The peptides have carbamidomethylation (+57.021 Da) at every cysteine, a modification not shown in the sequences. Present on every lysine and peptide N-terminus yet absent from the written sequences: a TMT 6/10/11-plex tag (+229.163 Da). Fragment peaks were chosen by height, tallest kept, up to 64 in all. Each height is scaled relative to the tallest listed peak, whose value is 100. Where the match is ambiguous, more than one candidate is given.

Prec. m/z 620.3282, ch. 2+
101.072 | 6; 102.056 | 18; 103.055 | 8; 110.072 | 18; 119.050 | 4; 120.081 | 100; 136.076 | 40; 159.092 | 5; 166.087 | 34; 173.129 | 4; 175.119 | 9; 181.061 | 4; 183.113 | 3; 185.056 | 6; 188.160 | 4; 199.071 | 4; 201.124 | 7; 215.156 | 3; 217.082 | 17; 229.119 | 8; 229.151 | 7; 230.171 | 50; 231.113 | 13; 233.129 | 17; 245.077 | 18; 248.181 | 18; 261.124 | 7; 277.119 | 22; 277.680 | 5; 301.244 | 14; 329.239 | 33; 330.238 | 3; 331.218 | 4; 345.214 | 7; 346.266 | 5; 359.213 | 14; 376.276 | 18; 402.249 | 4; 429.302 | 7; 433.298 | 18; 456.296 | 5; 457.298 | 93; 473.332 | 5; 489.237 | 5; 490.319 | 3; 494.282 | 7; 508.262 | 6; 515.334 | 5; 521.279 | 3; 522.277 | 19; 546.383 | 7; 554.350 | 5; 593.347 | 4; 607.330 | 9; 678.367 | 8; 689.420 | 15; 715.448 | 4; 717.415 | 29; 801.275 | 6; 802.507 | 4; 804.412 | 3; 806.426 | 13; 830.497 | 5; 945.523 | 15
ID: VQPYLDEF
Confidence in the match: very strong, 99%
Competing matches: nothing close
Modified residues: only the fixed ones | Chemical formula: C56[13C]4H87N10[15N]O17 | Monoisotopic mass: 1238.6386 Da | Error: +2.6 ppm | Explained intensity: 66% | Cleavages seen: 7 of 7 | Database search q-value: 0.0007 | Taxon: Bos taurus | Observed mass: 1238.642 Da | Residues the ladder does not order: none
Ion assignments: Q immonium 101.072 | E immonium 102.056 | F immonium 120.081 | Y immonium 136.076 | y1 166.087 | LD-CO internal 201.124 | DE-CO internal 217.082 | LD internal 229.119 | whole tag 230.171 | PY-CO internal 233.129 | DE internal 245.077 | PY internal 261.124 | y2-H2O 277.119 | a1 301.244 | b1 329.239 | a2 429.302 | b2 457.298 | PYLD internal 489.237 | b3 554.350 | a4 689.420 | b4 717.415 | a5 802.507 | b5 830.497 | b6 945.523

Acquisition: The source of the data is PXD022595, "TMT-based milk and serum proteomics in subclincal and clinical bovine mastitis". Origin (species): Bos taurus. Recorded for this sample: material: serum. For digestion, trypsin was used. Which instrument? Q Exactive.